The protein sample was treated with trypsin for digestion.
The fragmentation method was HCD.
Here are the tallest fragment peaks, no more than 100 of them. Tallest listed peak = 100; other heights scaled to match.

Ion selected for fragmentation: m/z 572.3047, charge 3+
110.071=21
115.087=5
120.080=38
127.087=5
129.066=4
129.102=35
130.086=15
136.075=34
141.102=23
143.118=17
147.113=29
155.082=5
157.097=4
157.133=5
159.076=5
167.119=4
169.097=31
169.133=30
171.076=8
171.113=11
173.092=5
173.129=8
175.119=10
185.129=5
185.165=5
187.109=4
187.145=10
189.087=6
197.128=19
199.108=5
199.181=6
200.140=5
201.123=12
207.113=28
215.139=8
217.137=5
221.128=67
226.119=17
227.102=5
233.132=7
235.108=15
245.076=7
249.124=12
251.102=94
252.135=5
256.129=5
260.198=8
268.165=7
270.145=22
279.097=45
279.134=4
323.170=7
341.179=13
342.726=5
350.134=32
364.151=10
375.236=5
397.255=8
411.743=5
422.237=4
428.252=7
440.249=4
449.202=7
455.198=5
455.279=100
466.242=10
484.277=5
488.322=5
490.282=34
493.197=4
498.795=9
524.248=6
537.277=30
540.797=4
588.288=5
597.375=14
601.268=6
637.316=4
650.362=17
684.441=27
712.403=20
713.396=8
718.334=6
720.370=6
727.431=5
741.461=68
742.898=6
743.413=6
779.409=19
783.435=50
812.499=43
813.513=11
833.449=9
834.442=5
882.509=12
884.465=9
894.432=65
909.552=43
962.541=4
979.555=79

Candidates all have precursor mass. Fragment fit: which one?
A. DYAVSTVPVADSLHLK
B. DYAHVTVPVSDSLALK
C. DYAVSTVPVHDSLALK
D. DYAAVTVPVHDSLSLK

Answer: A
Matched b and y ions stand at 12 for A, 4 for B, 9 for C and 5 for D.

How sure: 0.99
Assigned peaks: Imm-H 110.071 | y1-H2O 129.102 | y1-NH3 130.086 | Imm-Y 136.075 | y1 147.113 | a2 251.102 | y2 260.198 | internal PVA 268.165 | b2 279.097 | b3 350.134 | y3 397.255 | b4 449.202 | y9^2 490.282 | y5 597.375 | y6 712.403 | b7-H2O 718.334 | y7 783.435 | y8 882.509 | y9 979.555
Probable second peptide in the scan: TFDEIASGFR, charge 2, m/z 571.78; its peaks: y1 175.119 | b2 249.124 | b3 364.151 | y4 466.242 | y5 537.277 | y6 650.362 | y7 779.409 | y8 894.432